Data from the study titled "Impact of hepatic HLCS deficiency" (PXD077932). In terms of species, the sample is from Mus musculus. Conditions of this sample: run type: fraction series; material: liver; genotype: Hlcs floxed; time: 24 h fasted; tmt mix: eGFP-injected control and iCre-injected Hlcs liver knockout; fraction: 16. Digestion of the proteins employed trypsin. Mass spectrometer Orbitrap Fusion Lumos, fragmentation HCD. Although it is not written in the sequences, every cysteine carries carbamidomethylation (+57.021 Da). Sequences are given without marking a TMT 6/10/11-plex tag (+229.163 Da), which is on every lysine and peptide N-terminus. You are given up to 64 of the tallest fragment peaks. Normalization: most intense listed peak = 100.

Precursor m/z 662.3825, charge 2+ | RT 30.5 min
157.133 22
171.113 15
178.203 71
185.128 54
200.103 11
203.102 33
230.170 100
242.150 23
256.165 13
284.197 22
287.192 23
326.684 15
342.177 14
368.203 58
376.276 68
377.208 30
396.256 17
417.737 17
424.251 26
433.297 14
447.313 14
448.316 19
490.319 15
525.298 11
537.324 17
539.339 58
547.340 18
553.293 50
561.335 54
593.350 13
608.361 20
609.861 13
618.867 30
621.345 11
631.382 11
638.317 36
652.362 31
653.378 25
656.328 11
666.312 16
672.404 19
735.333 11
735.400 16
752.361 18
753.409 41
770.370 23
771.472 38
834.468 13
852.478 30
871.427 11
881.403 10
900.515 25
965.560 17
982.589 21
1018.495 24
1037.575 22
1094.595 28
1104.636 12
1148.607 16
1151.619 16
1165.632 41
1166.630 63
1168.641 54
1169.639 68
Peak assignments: y(2) (203.102) | y(6) (672.404) | y(7) (771.472) | y(8) (900.515) | y(9) (1037.575) | b(1) (287.192) | b(2) (424.251) | b(3) (553.293) | b(4) (652.362) | b(5) (753.409) | b(5) 2+ (377.208) | b(6) (852.478) | b(7) (965.560) | b(8) 2+ (561.335) | b(9) 2+ (609.861) | y(3)-NH3 (342.177) | b(5)-H2O (735.400) | b(5)-H2O 2+ (368.203) | b(6)-H2O (834.468) | b(6)-H2O 2+ (417.737) | b(8)-NH3 (1104.636) | a(2) (396.256) | a(3) (525.298) | precursor-H2O 2+ (653.378) | tag ion (230.170)
Peptide: GHEVTVLRPS, probability 0.99
Theoretical neutral mass: 1322.7509 Da
Backbone bonds with an ion: 9 of 9
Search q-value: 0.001
Termini: one end was not made by the enzyme
Order taken from the database: none